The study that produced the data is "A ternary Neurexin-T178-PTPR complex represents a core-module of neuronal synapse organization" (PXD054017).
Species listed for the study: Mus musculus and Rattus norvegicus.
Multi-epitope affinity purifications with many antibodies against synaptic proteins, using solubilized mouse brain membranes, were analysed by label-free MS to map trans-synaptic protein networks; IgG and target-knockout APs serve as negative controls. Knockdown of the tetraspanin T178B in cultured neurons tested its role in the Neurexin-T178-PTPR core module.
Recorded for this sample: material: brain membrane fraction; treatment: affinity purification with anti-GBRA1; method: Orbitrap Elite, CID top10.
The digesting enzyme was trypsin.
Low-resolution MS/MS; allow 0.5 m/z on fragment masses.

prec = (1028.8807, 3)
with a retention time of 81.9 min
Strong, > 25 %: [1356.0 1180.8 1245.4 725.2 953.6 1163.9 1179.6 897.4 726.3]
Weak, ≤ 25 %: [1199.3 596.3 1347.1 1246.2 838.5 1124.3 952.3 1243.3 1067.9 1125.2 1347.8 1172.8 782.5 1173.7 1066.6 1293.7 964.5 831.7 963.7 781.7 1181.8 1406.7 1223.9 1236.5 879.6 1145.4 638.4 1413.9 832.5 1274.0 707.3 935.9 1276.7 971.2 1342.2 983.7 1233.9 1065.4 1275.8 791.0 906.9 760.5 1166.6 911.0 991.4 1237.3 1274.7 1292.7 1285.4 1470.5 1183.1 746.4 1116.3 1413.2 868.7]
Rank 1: [+57.0215]-TWVLTPKVPEGDVTVILNNLLEGYDNK (prob. 25%) or TWVLTPK[+57.0215]VPEGDVTVILNNLLEGYDNK (prob. 10%)
Precursor neutral mass: 3083.620 Da
Fragment ions (best match): y5 596.3, y6 725.2, y7 838.5, y10 1179.6, y11 1292.7, b14++ 791.0, b16++ 897.4, b17++ 953.6, b19++ 1067.9, b20++ 1124.3, b21++ 1180.8, b22++ 1245.4, b23++ 1274.0, y6-H2O 707.3, y11-H2O 1274.7, b8-H2O 964.5